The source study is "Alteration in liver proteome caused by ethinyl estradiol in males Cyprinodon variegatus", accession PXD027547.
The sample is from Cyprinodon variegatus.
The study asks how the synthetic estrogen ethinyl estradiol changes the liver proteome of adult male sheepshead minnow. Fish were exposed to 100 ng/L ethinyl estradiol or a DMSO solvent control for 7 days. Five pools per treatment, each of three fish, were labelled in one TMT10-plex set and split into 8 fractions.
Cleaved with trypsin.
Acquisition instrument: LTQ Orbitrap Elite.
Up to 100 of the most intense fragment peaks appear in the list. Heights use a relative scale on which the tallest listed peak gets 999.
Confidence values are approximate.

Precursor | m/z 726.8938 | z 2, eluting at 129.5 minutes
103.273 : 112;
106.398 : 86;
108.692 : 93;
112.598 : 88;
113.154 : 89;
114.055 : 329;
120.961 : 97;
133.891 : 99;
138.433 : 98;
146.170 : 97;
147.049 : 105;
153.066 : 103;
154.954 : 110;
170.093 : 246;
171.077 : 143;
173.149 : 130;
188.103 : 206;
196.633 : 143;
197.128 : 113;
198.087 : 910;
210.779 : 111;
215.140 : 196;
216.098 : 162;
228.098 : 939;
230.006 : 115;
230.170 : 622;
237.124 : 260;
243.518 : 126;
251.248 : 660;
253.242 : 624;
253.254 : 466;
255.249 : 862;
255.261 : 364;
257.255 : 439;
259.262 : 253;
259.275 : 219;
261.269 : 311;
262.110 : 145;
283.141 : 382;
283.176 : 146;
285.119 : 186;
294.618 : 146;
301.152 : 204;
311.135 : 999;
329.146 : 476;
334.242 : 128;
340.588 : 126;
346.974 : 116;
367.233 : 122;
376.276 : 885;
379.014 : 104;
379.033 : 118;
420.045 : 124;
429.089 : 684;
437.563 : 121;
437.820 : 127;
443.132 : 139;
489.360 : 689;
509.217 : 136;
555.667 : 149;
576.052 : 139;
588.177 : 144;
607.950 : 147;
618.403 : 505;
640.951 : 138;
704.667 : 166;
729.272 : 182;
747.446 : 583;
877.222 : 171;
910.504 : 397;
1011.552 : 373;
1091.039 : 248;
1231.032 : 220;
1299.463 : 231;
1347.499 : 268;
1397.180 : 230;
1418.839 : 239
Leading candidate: [+42.0106]-ANTITYEELK[+229.1629] (almost certain)
Mods: acetylation on the N-terminus and a TMT 6/10/11-plex tag on K10 | Elemental formula: C62[13C]4H106N13[15N]O22 | Calculated mass: 1451.7711 Da | Precursor error: +1.4 ppm | Source protein: Thiosulfate sulfurtransferase like domain containing 1 (A0A3Q2E2L6) | Organism: Cyprinodon variegatus | Residues whose order the peaks leave open: none
Peak labels:
311.135 b3-H2O
228.098 b2
376.276 y1
489.360 y2
230.170 tag ion
747.446 y4
618.403 y3
329.146 b3
910.504 y5
1011.552 y6
114.055 b1
301.152 a3